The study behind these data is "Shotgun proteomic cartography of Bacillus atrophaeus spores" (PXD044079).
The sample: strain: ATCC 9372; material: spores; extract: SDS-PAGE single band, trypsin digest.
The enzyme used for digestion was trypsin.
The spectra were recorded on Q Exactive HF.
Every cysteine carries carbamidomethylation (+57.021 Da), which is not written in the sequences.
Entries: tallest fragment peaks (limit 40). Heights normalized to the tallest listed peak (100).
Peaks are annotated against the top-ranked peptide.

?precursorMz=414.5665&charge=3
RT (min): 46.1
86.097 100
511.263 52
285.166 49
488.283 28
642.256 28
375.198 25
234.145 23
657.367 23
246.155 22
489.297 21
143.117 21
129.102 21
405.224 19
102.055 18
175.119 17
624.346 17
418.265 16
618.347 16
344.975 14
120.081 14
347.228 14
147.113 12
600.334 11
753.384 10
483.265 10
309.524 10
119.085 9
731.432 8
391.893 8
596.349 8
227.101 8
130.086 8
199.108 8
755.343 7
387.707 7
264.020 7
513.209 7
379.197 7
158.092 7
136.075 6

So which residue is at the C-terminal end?
That is lysine (K).

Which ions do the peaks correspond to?
- y1, 147.113
- y2, 234.145
- y3, 347.228
- y4, 418.265
- y6, 618.347
- y7, 731.432
- b2, 285.166
- b4, 511.263
- b5, 624.346
- b6, 753.384
- y1-H2O, 129.102
- y1-NH3, 130.086
- y6-H2O, 600.334
- a4, 483.265
- a5, 596.349
- internal-PE-CO, 199.108
- internal-PE, 227.101
- L/I immonium, 86.097
- E immonium, 102.055

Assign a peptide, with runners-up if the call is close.
* RQPELEAALSK (prob. 99%)
Likely interfering peptide: IHDM(+15.99)ELLEAR/3 at m/z 414.88, with y1 175.119, y2 246.155, y3 375.198, y4 488.283, b4 513.209, b5 642.256, b6 755.343